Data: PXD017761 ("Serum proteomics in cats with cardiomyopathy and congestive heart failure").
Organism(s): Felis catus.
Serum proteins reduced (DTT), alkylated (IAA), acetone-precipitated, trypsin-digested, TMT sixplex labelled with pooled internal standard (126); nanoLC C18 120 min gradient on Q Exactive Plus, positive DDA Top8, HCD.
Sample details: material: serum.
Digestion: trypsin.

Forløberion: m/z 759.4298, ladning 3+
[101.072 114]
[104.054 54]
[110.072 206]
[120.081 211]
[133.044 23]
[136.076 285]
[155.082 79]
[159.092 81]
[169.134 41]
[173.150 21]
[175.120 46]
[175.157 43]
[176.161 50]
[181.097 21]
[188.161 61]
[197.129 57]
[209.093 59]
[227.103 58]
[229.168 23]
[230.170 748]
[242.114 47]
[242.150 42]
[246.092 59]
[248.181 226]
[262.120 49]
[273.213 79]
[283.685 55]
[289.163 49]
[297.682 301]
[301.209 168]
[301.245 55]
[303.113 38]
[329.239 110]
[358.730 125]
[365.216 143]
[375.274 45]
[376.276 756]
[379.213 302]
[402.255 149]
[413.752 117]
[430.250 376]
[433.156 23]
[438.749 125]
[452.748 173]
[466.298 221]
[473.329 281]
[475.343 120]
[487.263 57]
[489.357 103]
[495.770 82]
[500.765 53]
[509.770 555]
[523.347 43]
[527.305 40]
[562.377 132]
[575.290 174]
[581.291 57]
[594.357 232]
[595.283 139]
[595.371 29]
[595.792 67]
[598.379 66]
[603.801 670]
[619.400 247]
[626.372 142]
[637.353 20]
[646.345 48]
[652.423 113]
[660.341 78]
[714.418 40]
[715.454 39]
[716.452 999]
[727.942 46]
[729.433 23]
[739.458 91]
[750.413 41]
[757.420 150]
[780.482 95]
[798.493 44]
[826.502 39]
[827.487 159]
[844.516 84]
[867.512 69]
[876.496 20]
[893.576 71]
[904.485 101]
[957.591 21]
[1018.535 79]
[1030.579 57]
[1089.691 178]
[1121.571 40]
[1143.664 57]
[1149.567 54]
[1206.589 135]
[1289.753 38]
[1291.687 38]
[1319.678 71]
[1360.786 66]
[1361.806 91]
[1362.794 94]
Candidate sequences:
- (tmt)-VHQYFNMGLIQPGSVK(tmt) (near certain, 99%)
Mods: a TMT 6/10/11-plex tag on the N-terminus and a TMT 6/10/11-plex tag on K16 | Precursor error: +5.4 ppm | Intensity explained: 66% | Bond coverage: 15 of 15 | Precursor neutral mass: 2275.268 Da | Stretches of unproven order: none
Peak annotations: y5 (716.45); y1 (376.28); intact tag (230.17); b8^2 (603.80); b6^2 (509.77); b4^2 (379.21); b3^2 (297.68); Imm-Y (136.08); y4 (619.40); b3 (594.36); b2 (466.30); Imm-F (120.08); Imm-H (110.07); b7^2 (575.29); b5^2 (452.75); y6-NH3 (827.49); b4 (757.42); b8-NH3^2 (595.28); b8 (1206.59); y3 (562.38); y5^2 (358.73); y2 (475.34); y6-H2O^2 (413.75); Imm-Q (101.07); b1 (329.24); b5 (904.49); y6 (844.52); internal PG (155.08); b6 (1018.54); b9^2 (660.34); b9 (1319.68); internal NM (246.09); a1 (301.25); b7 (1149.57); Imm-M (104.05); b6-H2O^2 (500.77); internal FN (262.12); internal PGS (242.11); internal IQ (242.15); a7 (1121.57); y6-H2O (826.50); internal NMG (303.11); a9 (1291.69); y7 (957.59); a5 (876.50)
Likely co-fragmented peptide: (tmt)-AEPVIQYLK(tmt) [z=2] - b2 (430.25); y2 (489.36); b3 (527.31); b4 (626.37); y3 (652.42); b5 (739.46); y4 (780.48); b6 (867.51); b7 (1030.58); y7 (1089.69); b8 (1143.66)